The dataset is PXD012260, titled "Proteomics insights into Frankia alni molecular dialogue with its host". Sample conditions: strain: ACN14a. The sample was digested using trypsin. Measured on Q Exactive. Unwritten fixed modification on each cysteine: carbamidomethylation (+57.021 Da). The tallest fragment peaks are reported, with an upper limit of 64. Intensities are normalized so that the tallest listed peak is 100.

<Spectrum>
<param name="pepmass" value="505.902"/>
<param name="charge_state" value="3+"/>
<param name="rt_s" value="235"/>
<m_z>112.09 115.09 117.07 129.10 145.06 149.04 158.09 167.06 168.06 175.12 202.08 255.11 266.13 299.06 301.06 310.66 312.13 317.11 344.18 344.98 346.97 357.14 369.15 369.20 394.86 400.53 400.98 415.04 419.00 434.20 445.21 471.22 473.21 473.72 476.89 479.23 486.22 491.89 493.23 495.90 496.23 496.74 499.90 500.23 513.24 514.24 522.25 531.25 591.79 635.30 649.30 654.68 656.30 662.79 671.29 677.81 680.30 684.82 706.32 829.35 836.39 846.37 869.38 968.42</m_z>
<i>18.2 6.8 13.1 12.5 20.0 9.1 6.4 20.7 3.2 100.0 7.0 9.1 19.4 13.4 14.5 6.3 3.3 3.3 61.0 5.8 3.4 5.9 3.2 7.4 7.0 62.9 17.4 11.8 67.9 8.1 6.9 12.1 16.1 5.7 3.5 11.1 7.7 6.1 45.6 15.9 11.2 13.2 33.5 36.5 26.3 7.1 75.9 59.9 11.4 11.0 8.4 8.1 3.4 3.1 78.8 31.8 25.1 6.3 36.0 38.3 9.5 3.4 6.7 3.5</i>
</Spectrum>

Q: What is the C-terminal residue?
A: Arginine, R.

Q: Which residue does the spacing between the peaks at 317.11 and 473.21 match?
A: The gap is 156.10, which matches arginine (R), residue mass 156.10.

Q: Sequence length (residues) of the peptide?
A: Length: 15 residues.

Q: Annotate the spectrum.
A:
ion	m/z
y1 +R	175.12
y4 +GSD	434.20
y5 +P	531.25
y5++	266.13
y6++ +R	344.18
y8++ +SD	445.21
y9++ +G	473.72
y10++ +P	522.25
y14+++	476.89
b2 +SG	145.06
b3 +G	202.08
b4 +D	317.11
b5 +R	473.21
b9	829.35
b10++ +R	493.23
b14++	671.29
y1-NH3	158.09
y5-H2O	513.24
y11-NH3++	591.79
y12-NH3++	649.30
y13-NH3++	677.81
y14-NH3++	706.32
b10-NH3	968.42
a2	117.07
parent-H2O+++	499.90
parent-NH3+++	500.23
int PGSD	357.14
R-NH3 immonium	112.09

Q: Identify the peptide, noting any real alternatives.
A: SGGDRPGSDRPGSDR
Probability: 99%